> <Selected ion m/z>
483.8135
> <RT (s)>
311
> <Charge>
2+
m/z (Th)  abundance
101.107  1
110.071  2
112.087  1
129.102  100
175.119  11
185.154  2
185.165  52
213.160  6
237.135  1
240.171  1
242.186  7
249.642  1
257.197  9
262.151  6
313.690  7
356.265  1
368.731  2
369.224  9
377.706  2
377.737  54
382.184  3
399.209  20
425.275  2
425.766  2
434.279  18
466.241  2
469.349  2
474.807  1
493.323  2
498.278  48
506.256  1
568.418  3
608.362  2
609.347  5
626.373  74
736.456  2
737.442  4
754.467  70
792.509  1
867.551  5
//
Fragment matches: 175.119 = y_1; 262.151 = y_2; 399.209 = y_3; 498.278 = y_4; 249.642 = y_4++; 626.373 = y_5; 313.690 = y_5++; 754.467 = y_6; 377.737 = y_6++; 867.551 = y_7; 434.279 = y_7++; 213.160 = b_2; 469.349 = b_4; 568.418 = b_5; 792.509 = b_7; 382.184 = y_3-NH3; 608.362 = y_5-H2O; 609.347 = y_5-NH3; 736.456 = y_6-H2O; 737.442 = y_6-NH3; 368.731 = y_6-H2O++; 369.224 = y_6-NH3++; 425.275 = y_7-H2O++; 425.766 = y_7-NH3++; 185.165 = a_2; 474.807 = precursor-H2O++; 237.135 = internal VH; 242.186 = internal IK; 257.197 = internal KK; 356.265 = internal KKV; 493.323 = internal KKVH; 101.107 = imm(K); 110.071 = imm(H); 112.087 = imm(R-NH3)
Possible identities:
- VIKKVHSR | 0.99
Matched intensity: 80%
Bonds covered: 7 of 7
Protein match: Enolase (O02654)
Observed mass: 965.612 Da

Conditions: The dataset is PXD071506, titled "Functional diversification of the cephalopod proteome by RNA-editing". The study's record names Homo sapiens and Doryteuthis pealeii. Protein cleavage by trypsin. Instrument: Orbitrap Exploris 480, HCD.